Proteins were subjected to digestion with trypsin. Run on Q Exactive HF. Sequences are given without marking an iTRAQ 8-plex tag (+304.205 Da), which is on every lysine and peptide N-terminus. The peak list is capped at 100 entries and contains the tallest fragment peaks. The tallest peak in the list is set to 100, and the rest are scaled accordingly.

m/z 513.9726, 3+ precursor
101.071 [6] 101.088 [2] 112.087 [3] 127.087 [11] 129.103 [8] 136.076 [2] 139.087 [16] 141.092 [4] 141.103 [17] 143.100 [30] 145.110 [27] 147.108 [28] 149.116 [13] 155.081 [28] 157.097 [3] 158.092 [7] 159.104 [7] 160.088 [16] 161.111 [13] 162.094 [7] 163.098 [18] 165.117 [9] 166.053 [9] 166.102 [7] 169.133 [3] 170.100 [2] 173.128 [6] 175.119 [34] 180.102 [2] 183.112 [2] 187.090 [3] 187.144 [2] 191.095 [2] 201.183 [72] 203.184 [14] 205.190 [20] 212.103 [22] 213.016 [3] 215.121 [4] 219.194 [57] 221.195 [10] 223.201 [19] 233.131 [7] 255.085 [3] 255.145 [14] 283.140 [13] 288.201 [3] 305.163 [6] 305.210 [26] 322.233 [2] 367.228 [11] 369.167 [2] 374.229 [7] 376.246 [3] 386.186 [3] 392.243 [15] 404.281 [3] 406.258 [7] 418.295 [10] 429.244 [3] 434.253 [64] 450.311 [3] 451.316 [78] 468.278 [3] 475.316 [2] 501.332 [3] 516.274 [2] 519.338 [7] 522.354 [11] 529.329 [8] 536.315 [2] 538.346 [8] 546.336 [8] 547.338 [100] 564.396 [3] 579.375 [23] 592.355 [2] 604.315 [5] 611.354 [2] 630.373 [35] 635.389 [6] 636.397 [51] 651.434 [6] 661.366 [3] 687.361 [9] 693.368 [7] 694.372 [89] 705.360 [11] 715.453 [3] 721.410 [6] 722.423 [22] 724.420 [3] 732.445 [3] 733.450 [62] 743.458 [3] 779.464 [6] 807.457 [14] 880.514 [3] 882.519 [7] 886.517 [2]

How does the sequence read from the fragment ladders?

The neutral mass of the precursor (m/z 513.9726, 3+) is 1538.896 Da.

y series (read from the C-terminus; start 19.018, water plus a proton):
y1 451.316: +432.298 = K(+304.21)
y2 522.354: +71.038 = A
y3 579.375: +57.021 = G
y4 636.397: +57.022 = G
y5 733.450: +97.053 = P
Between the last y ion and the whole peptide (MH+): 806.45 = an open gap

The b series goes from the N-terminus, and its starting value is a proton (1.007):
b1 434.253: +433.246 = E with the terminal +304.21
b2 547.338: +113.085 = L/I
b3 694.372: +147.034 = M(+15.99)
b4 807.457: +113.085 = L/I

Peptide match ELM(ox)IPGGAK; calc. mass 1538.895 Da. Caveat: nothing in these steps tells L from I.

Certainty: almost certain
Annotated peaks:
mz,ion
451.316,y1
522.354,y2
579.375,y3
636.397,y4
733.450,y5
367.228,y5++
434.253,b1
547.338,b2
694.372,b3
807.457,b4
529.329,b2-H2O
630.373,b3-CH4SO
743.458,b4-CH4SO
406.258,a1
519.338,a2
779.464,a4
212.103,internal PGG
283.140,internal PGGA
305.210,whole tag